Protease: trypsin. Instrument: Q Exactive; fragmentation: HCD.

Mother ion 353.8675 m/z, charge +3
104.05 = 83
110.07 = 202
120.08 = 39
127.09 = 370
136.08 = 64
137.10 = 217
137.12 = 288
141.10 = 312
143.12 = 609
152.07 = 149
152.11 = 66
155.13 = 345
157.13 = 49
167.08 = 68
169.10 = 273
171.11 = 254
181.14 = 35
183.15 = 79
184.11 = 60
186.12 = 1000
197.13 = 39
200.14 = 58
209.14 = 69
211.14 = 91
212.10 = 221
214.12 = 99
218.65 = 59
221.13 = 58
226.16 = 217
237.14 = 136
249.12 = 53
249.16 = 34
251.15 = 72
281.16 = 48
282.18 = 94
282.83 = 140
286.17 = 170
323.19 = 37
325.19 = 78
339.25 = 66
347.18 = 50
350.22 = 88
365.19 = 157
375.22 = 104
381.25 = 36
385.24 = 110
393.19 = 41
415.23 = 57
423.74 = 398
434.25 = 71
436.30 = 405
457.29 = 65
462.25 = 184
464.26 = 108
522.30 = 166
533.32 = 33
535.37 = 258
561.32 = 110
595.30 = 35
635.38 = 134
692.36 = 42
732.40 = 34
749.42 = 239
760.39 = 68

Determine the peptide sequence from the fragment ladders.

The precursor, m/z 353.8675 with charge state 3+, has neutral mass 1058.581 Da.

y series, read from the C-terminus, beginning at water plus a proton (19.018):
y1 155.13: +136.11 = K(+8.01)
y2 286.17: +131.04 = M
y3 385.24: +99.07 = V
y4 522.30: +137.06 = H
y5 635.38: +113.08 = L/I
y6 749.42: +114.04 = N
How far from the last y ion to MH+? 310.17 = residues not identified by this step

From these steps alone: [310.17 Da]NLHVMK(+8). Leu and Ile weigh the same, so both are written L.

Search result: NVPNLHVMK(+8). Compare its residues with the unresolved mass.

Gap 310.17 -> NVP (310.164)
The whole peptide comes to 1058.579 Da, against 1058.581 measured.

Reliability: very strong
Ions assigned:
104.05  imm. M
110.07  imm. H
137.12  y1-H2O
155.13  y1
186.12  a2
214.12  b2
282.83  y7+++
286.17  y2
325.19  int. PNL
350.22  int. LHV
365.19  int. NLH
375.22  y6++
385.24  y3
415.23  y7-NH3++
423.74  y7++
462.25  int. PNLH
464.26  int. NLHV
522.30  y4
561.32  int. PNLHV
635.38  y5
692.36  int. PNLHVM
732.40  y6-NH3
749.42  y6